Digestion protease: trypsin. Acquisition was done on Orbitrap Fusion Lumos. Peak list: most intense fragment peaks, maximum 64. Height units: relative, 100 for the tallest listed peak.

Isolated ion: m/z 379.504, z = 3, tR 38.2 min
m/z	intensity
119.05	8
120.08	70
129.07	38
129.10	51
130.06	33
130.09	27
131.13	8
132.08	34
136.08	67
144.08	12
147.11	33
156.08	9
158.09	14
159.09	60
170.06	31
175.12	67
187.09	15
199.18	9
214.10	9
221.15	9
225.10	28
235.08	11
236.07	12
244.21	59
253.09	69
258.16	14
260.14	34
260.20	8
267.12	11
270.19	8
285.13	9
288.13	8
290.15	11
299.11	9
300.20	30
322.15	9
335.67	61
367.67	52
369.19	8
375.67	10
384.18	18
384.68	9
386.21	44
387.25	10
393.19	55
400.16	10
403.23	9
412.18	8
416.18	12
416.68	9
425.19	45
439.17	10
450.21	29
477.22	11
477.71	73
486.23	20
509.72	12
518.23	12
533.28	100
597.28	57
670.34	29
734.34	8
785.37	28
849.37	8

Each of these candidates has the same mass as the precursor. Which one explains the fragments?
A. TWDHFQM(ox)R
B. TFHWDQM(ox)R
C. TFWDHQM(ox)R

The answer is A.

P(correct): 98%
Identified fragments:
immonium F: 120.08
y1-17: 158.09
immonium W: 159.09
y1: 175.12
y2-64: 258.16
a2: 260.14
b2: 288.13
y2: 322.15
y5-64^2: 335.67
y5^2: 367.67
y3-64: 386.21
y6-64^2: 393.19
int. DHF: 400.16
y6-18^2: 416.18
y6-17^2: 416.68
y6^2: 425.19
int. WDH: 439.17
y3: 450.21
y7-64^2: 486.23
y7-17^2: 509.72
y7^2: 518.23
y4-64: 533.28
y4: 597.28
y5-64: 670.34
y5: 734.34
y6-64: 785.37
y6: 849.37